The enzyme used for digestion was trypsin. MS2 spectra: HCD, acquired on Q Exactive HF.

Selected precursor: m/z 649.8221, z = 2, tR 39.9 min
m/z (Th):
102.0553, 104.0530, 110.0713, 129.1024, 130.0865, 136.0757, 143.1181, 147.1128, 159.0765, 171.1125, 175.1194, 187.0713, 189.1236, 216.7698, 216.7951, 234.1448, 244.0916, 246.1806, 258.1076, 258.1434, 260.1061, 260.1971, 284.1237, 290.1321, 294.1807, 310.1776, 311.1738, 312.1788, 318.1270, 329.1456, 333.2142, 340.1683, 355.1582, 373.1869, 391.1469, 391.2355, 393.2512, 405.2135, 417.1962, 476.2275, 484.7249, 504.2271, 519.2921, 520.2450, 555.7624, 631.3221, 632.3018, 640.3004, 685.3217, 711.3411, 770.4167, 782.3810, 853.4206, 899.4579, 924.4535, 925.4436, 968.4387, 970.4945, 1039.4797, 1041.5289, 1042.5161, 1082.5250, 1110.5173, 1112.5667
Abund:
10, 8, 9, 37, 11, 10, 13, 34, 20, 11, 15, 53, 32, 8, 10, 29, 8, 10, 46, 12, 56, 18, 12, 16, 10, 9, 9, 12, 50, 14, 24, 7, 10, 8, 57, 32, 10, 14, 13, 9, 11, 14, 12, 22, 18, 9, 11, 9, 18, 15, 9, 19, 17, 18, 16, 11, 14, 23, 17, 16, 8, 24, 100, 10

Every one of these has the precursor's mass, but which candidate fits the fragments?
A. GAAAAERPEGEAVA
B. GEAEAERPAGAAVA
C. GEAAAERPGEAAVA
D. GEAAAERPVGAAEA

Pick C, GEAAAERPGEAAVA. How many b and y ions match? 6 for A, 11 for B, 17 for C and 11 for D.

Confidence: firm, 99%
Ion assignments: 102.0553 -> Imm-E; 159.0765 -> a2; 171.1125 -> y2-H2O; 187.0713 -> b2; 189.1236 -> y2; 258.1076 -> b3; 284.1237 -> PGE internal; 329.1456 -> b4; 355.1582 -> PGEA internal; 484.7249 -> b10(2+); 520.2450 -> b11(2+); 555.7624 -> b12(2+); 685.3217 -> b7; 770.4167 -> y8; 782.3810 -> b8; 899.4579 -> y9; 968.4387 -> b10; 970.4945 -> y10; 1039.4797 -> b11; 1041.5289 -> y11; 1082.5250 -> a12; 1110.5173 -> b12; 1112.5667 -> y12